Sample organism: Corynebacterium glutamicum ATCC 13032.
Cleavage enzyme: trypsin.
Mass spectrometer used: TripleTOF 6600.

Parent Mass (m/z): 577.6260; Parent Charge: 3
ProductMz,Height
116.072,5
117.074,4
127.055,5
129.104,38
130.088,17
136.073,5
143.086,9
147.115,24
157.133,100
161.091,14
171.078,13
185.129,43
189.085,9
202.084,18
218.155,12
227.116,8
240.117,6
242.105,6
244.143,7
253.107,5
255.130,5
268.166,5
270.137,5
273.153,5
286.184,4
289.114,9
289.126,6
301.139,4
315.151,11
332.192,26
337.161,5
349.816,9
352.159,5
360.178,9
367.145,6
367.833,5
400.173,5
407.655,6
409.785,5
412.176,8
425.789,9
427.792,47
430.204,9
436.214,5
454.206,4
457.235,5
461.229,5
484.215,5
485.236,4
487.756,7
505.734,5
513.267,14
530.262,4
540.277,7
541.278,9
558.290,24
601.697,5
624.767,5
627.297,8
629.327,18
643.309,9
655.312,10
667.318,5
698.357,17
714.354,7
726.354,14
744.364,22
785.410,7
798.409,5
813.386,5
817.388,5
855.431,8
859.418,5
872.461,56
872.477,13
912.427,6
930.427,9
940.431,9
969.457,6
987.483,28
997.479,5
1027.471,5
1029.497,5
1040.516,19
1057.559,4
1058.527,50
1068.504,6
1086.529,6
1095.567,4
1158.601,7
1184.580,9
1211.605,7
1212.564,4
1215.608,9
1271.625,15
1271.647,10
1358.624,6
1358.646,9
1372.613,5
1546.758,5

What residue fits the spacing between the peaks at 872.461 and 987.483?
The peaks are 115.022 apart, matching aspartate (D) with residue mass 115.027.

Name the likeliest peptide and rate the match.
{"ALTSSGGVADSRAPEGGAK": "near certain, 99%"}

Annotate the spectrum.
  129.10 y1-H2O
  130.09 y1-NH3
  147.12 y1
  157.13 a2
  185.13 b2
  202.08 int. SGG
  244.14 int. SR
  268.17 b3-H2O
  289.11 int. SSGG
  332.19 y4
  430.20 int. ADSR
  461.23 y5
  485.24 y10-H2O²⁺
  540.28 y6-H2O
  558.29 y6
  629.33 y7
  714.35 y16-H2O²⁺
  855.43 y9-NH3
  859.42 b10
  872.46 y9
  969.46 y10-H2O
  987.48 y10
  1040.52 y11-H2O
  1058.53 y11
  1271.63 y14
  1358.65 y15
  1546.76 y17

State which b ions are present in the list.
b2 and b10.